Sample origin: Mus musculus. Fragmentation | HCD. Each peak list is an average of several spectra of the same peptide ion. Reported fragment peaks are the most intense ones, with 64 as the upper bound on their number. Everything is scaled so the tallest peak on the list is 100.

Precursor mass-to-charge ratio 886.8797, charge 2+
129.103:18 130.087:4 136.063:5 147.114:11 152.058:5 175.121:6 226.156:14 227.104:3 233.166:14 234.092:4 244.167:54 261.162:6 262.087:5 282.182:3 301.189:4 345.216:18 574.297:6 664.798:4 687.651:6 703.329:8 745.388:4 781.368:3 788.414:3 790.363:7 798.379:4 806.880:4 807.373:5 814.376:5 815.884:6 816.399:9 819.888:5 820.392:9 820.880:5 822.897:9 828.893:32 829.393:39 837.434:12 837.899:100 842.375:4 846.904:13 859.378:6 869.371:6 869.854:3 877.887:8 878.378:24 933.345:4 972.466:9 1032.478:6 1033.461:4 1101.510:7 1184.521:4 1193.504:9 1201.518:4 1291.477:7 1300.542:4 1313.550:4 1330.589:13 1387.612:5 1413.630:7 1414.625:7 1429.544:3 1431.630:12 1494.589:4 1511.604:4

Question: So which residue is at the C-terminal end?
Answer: Residue: lysine (K).

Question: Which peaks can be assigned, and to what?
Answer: 147.114 y1 +K, 244.167 y2 +P, 345.216 y3 +T, 574.297 y5 +ND, 816.399 y7 +LE, 806.880 y14++, 262.087 b2 +C(+57.02)T, 703.329 b6, 790.363 b7 +S, 1313.550 b11, 129.103 y1-H2O, 130.087 y1-NH3, 226.156 y2-H2O, 859.378 b8-H3PO4, 972.466 b9-H3PO4, 1101.510 b10-H3PO4, 1330.589 b12-H3PO4, 1431.630 b13-H3PO4, 1511.604 b13-H2O, 234.092 a2, 837.899 parent-H3PO4++, 877.887 parent-H2O++, 878.378 parent-NH3++, 807.373 y14++ isotope

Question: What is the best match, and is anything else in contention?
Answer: C(+57.02)TLGDRSS(+79.97)LENDTPK
Est. probability: 90%
Runners-up: C(+57.02)TLGDRS(+79.97)SLENDTPK [5%]

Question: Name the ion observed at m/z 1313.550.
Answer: The peak at m/z 1313.550 is the ion b11, which here means the first 11 residues (CTLGDRSSLEN), charge 1+.

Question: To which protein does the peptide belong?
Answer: Raftlin (Rftn1, Q6A0D4), residues 192 to 206.